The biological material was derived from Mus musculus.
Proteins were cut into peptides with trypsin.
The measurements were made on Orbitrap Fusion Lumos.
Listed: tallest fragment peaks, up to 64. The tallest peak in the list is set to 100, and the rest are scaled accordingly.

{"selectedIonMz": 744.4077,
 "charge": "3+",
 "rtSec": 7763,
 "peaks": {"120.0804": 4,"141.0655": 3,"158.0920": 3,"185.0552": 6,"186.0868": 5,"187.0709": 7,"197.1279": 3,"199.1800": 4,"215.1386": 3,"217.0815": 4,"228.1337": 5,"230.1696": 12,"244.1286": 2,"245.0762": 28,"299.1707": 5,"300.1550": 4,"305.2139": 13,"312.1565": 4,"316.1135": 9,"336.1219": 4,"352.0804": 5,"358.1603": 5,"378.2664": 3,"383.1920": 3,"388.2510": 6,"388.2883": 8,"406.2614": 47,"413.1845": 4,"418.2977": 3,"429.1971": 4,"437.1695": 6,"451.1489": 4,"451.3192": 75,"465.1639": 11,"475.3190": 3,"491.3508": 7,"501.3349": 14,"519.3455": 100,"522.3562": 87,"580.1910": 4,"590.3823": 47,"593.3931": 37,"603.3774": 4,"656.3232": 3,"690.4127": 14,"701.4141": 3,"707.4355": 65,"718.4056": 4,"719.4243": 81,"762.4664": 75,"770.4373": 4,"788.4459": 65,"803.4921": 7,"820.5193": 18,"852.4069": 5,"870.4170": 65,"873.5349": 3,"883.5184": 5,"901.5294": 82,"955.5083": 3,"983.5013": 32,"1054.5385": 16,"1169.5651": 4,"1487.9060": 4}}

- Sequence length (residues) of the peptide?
  Number of residues: 15.

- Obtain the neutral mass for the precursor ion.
  By the relation M = (m/z − 1.00728) × 3, M is 2230.201 Da.

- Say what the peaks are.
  {"519.3455": "b(2)", "522.3562": "y(2)", "719.4243": "b(4)", "451.3192": "y(1)", "707.4355": "y(4)", "870.4170": "b(5)", "406.2614": "b(1)", "590.3823": "b(3)", "593.3931": "y(3)", "983.5013": "b(6)", "245.0762": "int(DE)", "820.5193": "y(5)", "1054.5385": "b(7)", "690.4127": "y(4)-NH3", "501.3349": "b(2)-H2O", "305.2139": "whole tag", "465.1639": "int(IAEC[Trioxidation])", "316.1135": "int(ADE)", "803.4921": "y(5)-NH3", "187.0709": "int(AD)", "491.3508": "a(2)", "852.4069": "b(5)-H2O", "228.1337": "int(IN)", "358.1603": "int(DEL)", "352.0804": "int(AEC[Trioxidation])", "186.0868": "int(NA)", "299.1707": "int(INA)", "300.1550": "int(LAD)", "217.0815": "int(DE-CO)", "1169.5651": "b(8)", "451.1489": "int(C[Trioxidation]LAD)", "429.1971": "int(LADE)", "336.1219": "int(C[Trioxidation]LA)", "701.4141": "b(4)-H2O", "158.0920": "int(NA-CO)", "378.2664": "a(1)", "955.5083": "a(6)"}

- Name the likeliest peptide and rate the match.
  [TMTpro]-TIAEC[Trioxidation]LADELINAAK[TMTpro]
Confidence: 90%

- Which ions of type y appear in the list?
  y1, y2, y3, y4 and y5.

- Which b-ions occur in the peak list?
  b1, b2, b3, b4, b5, b6, b7 and b8.